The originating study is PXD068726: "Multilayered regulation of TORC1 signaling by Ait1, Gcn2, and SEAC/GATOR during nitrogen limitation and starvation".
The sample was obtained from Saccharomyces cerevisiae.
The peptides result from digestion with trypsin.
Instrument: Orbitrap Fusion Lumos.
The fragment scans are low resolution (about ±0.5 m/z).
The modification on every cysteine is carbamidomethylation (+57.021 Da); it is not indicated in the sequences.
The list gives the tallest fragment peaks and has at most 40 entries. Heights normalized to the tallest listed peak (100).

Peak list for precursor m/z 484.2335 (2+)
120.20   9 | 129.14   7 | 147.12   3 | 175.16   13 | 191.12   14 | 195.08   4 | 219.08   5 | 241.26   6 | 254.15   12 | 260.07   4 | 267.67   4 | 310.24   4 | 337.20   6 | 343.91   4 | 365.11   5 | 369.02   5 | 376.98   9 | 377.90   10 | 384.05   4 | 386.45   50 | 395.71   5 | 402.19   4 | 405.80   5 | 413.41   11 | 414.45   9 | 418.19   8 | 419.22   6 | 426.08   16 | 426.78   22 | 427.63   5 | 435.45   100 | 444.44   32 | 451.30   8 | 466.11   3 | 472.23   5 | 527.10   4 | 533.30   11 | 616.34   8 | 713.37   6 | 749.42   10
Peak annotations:
y1 +R 175.16
y3 +PF 419.22
y4 +N 533.30
b2 +RP 254.15
y3-17 402.19
y5-98 616.34
y6-98 713.37
b3-98 337.20
b3-17 418.19
b4-98 451.30
a1 129.14
parent-98(2+) 435.45
immonium F 120.20
Match: RPT(ph)NPFR
Confidence: 99%
Alternative assignments: none
Modified residues: phosphorylation on T3; Elemental formula: C39H63N14O13P; Calculated monoisotopic mass: 966.4437 Da; Precursor mass error: +9.1 ppm; Intensity explained: 44%; Bonds covered: 4 of 6; Species: Saccharomyces cerevisiae; Neutral mass: 966.452 Da; Residues whose order the peaks leave open: R1-P2, P5-F6